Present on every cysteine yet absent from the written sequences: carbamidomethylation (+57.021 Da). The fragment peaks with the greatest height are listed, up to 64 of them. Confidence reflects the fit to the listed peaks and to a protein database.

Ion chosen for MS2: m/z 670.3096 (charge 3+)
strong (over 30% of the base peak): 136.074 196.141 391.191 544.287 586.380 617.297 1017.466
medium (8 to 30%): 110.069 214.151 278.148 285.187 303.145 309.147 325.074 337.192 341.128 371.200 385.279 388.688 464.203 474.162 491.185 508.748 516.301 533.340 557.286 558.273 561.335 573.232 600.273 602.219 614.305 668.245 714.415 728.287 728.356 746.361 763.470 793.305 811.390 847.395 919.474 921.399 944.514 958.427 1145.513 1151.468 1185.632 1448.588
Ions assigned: 391.191 [y3], 309.147 [y5(2+)], 1448.588 [y12], 544.287 [b4-NH3], 371.200 [b6-H2O(2+)], 1145.513 [b9-NH3], 214.151 [a2], 474.162 [int(PTCD)], 602.219 [int(PTCDQ)], 136.074 [imm(Y)]
Call: QLYRPTCDQTEPESER
P(correct): 90%
Mods: only the fixed ones
Monoisotopic mass: 2007.8956 Da
Matched intensity: 25%
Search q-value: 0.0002
Precursor neutral mass: 2007.907 Da

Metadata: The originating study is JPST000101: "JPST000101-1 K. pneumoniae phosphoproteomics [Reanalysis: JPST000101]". The sample derives from Klebsiella pneumoniae. Sample details: extract: phosphopeptide enrichment. Proteolysis: trypsin. Run on TripleTOF 5600.